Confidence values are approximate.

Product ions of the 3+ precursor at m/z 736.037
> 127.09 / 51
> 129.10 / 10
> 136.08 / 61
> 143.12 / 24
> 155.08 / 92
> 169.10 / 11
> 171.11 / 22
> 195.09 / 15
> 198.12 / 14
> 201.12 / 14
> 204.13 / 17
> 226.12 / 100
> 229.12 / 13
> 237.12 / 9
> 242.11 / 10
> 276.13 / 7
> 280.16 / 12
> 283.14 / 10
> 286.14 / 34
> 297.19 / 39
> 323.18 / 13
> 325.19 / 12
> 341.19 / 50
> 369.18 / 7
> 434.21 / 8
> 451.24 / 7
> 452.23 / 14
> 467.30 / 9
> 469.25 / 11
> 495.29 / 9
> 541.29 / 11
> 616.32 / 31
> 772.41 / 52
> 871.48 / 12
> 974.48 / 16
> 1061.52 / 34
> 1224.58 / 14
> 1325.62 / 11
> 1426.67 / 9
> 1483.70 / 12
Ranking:
- GPAVGIDLGTTYSCVGVFQHGK [0.99]
Mods: none
Intensity explained: 93%
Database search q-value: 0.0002
Observed mass: 2205.089 Da
Residues whose order the peaks leave open: G1-P2, G5-I6, D7-L8, G16-V17, G21-K22
Matched peaks:
y2+	204.13
y3+	341.19
y4+	469.25
y5+	616.32
y7+	772.41
y8+	871.48
y9+	974.48
y10+	1061.52
y11+	1224.58
y12+	1325.62
y13+	1426.67
y14+	1483.70
b2+	155.08
b3+	226.12
b4+	325.19
b6+	495.29
y1-H2O+	129.10
y3-H2O+	323.18
y4-H2O+	451.24
y4-NH3+	452.23
a2+	127.09
a3+	198.12
a4+	297.19
a6+	467.30
int. AV-CO	143.12
int. PA	169.10
int. AV	171.11
int. HG	195.09
int. ID-CO	201.12
int. ID	229.12
int. FQ	276.13
int. GID	286.14
Y immonium	136.08

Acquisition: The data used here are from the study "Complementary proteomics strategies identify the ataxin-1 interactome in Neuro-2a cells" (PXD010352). Species sampled: Mus musculus. Conditions of this sample: strain: Neuro-2a; material: cell lysate pulldown; genotype: GFP-ataxin-1[85Q] expression; treatment: arsenite; dose: 300 uM; time: 1 h arsenite after 24 h transfection; extract: GFP-trap pulldown. The proteins had been digested by trypsin. The instrument used was Q Exactive.